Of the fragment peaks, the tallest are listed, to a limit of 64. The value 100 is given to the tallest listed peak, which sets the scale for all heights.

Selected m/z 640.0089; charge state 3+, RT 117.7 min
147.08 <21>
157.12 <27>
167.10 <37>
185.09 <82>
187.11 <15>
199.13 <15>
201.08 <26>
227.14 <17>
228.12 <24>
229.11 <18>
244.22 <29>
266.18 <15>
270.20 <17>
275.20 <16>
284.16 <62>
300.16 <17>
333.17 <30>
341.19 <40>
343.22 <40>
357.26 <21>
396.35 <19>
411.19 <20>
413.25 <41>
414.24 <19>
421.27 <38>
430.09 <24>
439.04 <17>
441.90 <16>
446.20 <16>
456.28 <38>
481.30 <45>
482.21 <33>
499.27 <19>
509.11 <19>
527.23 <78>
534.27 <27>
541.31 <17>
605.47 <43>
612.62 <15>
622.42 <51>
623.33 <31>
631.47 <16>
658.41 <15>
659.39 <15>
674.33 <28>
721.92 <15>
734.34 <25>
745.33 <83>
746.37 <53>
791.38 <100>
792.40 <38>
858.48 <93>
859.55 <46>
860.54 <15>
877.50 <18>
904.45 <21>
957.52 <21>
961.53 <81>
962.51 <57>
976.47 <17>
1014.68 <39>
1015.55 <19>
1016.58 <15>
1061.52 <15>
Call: [+42.0106]-VAHALAEGLGVIAC[+125.0477]IGEK
Confidence: tentative, 50%
Observed mass: 1917.005 Da
Assignments:
147.08 <21> "y(1)"
157.12 <27> "?"
167.10 <37> "y(3)++"
185.09 <82> "a(2)"
187.11 <15> "?"
199.13 <15> "?"
201.08 <26> "?"
227.14 <17> "?"
228.12 <24> "?"
229.11 <18> "?"
244.22 <29> "?"
266.18 <15> "?"
270.20 <17> "?"
275.20 <16> "?"
284.16 <62> "?"
300.16 <17> "?"
333.17 <30> "y(3)"
341.19 <40> "?"
343.22 <40> "?"
357.26 <21> "?"
396.35 <19> "b(8)++"
411.19 <20> "?"
413.25 <41> "?"
414.24 <19> "?"
421.27 <38> "b(4)"
430.09 <24> "?"
439.04 <17> "?"
441.90 <16> "?"
446.20 <16> "y(4)"
456.28 <38> "?"
481.30 <45> "b(10)++"
482.21 <33> "?"
499.27 <19> "?"
509.11 <19> "?"
527.23 <78> "?"
534.27 <27> "b(5)"
541.31 <17> "?"
605.47 <43> "b(6)"
612.62 <15> "?"
622.42 <51> "?"
623.33 <31> "?"
631.47 <16> "?"
658.41 <15> "?"
659.39 <15> "?"
674.33 <28> "y(5)"
721.92 <15> "?"
734.34 <25> "b(7)"
745.33 <83> "y(6)"
746.37 <53> "y(6) isotope"
791.38 <100> "b(8)"
792.40 <38> "b(8) isotope"
858.48 <93> "y(7)"
859.55 <46> "y(7) isotope"
860.54 <15> "?"
877.50 <18> "b(17)-H2O++"
904.45 <21> "b(9)"
957.52 <21> "y(8)"
961.53 <81> "b(10)"
962.51 <57> "b(10) isotope"
976.47 <17> "?"
1014.68 <39> "y(9)"
1015.55 <19> "y(9) isotope"
1016.58 <15> "?"
1061.52 <15> "?"

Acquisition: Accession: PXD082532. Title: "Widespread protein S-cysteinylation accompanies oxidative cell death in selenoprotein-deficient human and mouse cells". Organisms in this study: Homo sapiens and Mus musculus. Recorded for this sample: extract: in-gel tryptic digest. Proteins were digested with trypsin. The measurements used Orbitrap Fusion Lumos as the mass spectrometer and HCD for fragmentation. Expect fragment mass errors of up to 0.5 m/z.